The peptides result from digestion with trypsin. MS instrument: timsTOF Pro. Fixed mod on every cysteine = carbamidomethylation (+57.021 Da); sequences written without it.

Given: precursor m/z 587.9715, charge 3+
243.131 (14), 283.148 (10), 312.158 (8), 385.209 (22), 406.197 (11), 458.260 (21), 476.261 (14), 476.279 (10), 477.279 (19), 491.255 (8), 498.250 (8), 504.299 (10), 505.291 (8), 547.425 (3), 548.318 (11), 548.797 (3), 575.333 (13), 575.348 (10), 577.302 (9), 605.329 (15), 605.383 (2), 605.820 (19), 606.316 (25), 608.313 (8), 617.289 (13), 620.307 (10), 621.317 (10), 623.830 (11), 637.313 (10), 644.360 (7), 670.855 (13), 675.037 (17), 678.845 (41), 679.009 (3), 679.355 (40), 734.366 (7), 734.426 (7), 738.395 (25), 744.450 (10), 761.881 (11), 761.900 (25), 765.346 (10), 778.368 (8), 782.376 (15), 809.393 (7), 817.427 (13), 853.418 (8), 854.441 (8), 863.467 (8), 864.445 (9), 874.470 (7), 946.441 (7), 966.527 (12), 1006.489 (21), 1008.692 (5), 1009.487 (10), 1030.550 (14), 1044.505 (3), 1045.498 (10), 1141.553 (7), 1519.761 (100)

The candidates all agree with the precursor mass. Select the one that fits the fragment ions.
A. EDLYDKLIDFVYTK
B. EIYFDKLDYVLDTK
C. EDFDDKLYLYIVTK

EIYFDKLDYVLDTK, candidate B.

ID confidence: 99%
Labelled peaks: 476.279 [y4], 575.333 [y5], 738.395 [y6], 853.418 [y7], 966.527 [y8], 605.329 [y10^2], 678.845 [y11^2], 1519.761 [y12], 243.131 [b2], 406.197 [b3], 458.260 [y4-H2O], 778.368 [b6-H2O], 1006.489 [b8-H2O]